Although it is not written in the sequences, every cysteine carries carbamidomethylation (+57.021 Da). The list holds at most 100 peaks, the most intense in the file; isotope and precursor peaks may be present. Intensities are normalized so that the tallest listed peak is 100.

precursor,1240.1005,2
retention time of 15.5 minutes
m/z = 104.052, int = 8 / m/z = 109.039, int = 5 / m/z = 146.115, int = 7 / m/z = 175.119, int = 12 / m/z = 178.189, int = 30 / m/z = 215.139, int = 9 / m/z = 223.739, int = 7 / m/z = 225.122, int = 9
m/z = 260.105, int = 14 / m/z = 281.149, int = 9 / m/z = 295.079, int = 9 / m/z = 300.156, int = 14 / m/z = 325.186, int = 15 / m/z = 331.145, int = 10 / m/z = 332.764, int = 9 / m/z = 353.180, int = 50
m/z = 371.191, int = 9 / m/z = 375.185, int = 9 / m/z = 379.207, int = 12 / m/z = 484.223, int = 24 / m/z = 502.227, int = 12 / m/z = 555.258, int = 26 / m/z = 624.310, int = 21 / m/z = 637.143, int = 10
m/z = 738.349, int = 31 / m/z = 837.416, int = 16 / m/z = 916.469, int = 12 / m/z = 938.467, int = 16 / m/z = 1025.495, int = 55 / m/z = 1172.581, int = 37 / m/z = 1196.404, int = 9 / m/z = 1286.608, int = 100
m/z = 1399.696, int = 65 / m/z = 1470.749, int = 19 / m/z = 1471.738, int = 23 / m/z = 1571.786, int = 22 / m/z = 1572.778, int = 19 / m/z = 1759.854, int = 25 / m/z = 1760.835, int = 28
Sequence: ELGAMAFSTTAINFSTVNSSAGFR
Probability correct: 0.99
Calculated monoisotopic mass: 2478.1849 Da | Bond coverage: 16 of 23 | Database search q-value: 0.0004 | Order not shown by the fragments: E1-G3, A6-F7, S8-T9, S19-A21, G22-F23
Ions assigned:
- y12, 1286.608
- y13, 1399.696
- y10, 1025.495
- b4-H2O, 353.180
- y11, 1172.581
- y7, 738.349
- b6-H2O, 555.258
- y17, 1759.854
- b5-H2O, 484.223
- y15, 1571.786
- y6, 624.310
- y14, 1470.749
- y15 13C, 1572.778
- y9, 938.467
- y8, 837.416
- internal GAM, 260.105
- b3, 300.156
- y3, 379.207
- y1, 175.119
- b5, 502.227
- internal GAMA, 331.145
- b4, 371.191
- a2, 215.139
- b2-H2O, 225.122
- imm M, 104.052

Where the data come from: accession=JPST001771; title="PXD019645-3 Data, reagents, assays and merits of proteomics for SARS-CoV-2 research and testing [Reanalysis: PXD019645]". The sample: material: cells. Cleavage enzyme: trypsin. Spectra were acquired on Orbitrap Fusion Lumos.